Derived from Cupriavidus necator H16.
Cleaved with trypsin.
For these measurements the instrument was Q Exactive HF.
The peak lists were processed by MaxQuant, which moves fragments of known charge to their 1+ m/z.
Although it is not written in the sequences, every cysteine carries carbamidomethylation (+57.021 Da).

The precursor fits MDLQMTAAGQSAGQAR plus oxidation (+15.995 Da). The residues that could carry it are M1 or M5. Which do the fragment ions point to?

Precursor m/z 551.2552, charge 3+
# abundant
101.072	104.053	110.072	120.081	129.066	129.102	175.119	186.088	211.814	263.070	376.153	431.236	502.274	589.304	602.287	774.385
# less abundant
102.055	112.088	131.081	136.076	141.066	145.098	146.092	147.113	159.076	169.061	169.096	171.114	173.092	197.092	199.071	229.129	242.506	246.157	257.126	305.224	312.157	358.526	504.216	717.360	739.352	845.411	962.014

M1 accounts for b2+ at 263.070, b3+ at 376.153 and b4+ at 504.216, which M5 cannot do. So it is M1: M[+15.9949]DLQMTAAGQSAGQAR.

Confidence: 0.99
Fragment assignments: 101.072: imm(Q) | 104.053: imm(M) | 112.088: imm(R-NH3) | 129.066: internal AG | 131.081: internal SA-CO | 141.066: internal SA-H2O | 145.098: internal TA-CO | 159.076: internal SA | 173.092: internal TA | 175.119: y1+ | 186.088: internal GQ | 199.071: b2-CH4SO+ | 229.129: y2-NH3+ | 246.157: y2+ | 257.126: internal AGQ | 263.070: b2+ | 312.157: b3-CH4SO+ | 376.153: b3+ | 431.236: y4+ | 502.274: y5+ | 504.216: b4+ | 589.304: y6+ | 717.360: y7+ | 774.385: y8+